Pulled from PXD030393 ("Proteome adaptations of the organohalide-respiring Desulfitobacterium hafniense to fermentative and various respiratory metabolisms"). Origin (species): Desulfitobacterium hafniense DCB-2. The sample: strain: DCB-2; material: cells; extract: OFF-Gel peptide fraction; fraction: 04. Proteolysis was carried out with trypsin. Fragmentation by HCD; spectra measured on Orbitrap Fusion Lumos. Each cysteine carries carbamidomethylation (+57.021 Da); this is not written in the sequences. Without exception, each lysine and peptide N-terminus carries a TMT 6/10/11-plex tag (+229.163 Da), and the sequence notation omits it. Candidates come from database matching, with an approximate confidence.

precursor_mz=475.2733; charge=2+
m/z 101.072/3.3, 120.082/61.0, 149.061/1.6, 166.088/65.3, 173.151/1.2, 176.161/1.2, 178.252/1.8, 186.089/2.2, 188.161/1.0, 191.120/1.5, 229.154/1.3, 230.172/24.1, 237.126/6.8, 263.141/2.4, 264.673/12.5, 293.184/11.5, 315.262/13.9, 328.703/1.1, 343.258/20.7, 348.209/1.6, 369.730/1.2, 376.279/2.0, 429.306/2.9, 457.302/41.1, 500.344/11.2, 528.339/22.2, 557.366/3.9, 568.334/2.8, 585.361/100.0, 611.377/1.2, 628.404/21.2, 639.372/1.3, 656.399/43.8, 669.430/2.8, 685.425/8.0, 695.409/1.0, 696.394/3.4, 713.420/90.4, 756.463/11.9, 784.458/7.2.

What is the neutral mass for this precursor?
948.532 Da, obtained as 2 × (m/z − 1.00728).

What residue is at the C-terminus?
F, phenylalanine.

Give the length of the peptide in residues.
8 residues long.

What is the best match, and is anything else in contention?
INAGAGAF (prob. 99%)

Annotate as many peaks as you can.
120.08 [imm. F]; 166.09 [y1]; 186.09 [int(NA)]; 230.17 [cleaved tag]; 237.13 [y2]; 315.26 [a1]; 343.26 [b1]; 429.31 [a2]; 457.30 [b2]; 500.34 [a3]; 528.34 [b3]; 557.37 [a4]; 568.33 [b4-17]; 585.36 [b4]; 628.40 [a5]; 639.37 [b5-17]; 656.40 [b5]; 685.43 [a6]; 695.41 [b6-18]; 696.39 [b6-17]; 713.42 [b6]; 756.46 [a7]; 784.46 [b7]

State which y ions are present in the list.
y1 and y2.

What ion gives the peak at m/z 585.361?
The annotation at m/z 585.361 is b4, which stands for the first 4 residues (INAG), charge 1+.